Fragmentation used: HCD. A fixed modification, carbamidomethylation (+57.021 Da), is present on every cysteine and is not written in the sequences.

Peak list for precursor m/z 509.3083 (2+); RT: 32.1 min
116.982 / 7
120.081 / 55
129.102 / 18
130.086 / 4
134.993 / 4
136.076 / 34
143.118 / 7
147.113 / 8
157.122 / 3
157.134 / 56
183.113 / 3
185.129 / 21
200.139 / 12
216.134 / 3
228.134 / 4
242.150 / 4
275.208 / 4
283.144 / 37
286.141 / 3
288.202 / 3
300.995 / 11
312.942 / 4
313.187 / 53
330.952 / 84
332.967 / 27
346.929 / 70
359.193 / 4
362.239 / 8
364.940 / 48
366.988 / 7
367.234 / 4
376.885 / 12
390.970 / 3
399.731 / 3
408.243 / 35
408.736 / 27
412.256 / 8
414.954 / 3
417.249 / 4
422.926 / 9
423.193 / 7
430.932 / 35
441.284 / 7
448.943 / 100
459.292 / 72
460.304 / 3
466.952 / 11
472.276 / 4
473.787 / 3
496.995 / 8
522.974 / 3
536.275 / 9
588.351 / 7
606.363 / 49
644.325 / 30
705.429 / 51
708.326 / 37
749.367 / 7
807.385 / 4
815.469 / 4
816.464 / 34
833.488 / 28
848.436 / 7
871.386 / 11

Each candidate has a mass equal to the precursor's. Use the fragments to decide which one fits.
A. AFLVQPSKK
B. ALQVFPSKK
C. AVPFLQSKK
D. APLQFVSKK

The answer is B. How many b and y ions does each candidate match? 5 for A, 12 for B, 4 for C and 4 for D.

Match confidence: 99%
Fragment annotation: 120.081 (imm(F)); 129.102 (y1-H2O); 130.086 (y1-NH3); 147.113 (y1); 157.134 (a2); 185.129 (b2); 200.139 (int QV-CO); 216.134 (int SK); 228.134 (int QV); 242.150 (int LQ); 275.208 (y2); 313.187 (b3); 362.239 (y3); 408.243 (y7-H2O²⁺); 408.736 (y7-NH3²⁺); 412.256 (b4); 417.249 (y7²⁺); 441.284 (y4-H2O); 459.292 (y4); 473.787 (y8²⁺); 588.351 (y5-H2O); 606.363 (y5); 705.429 (y6); 816.464 (y7-NH3); 833.488 (y7)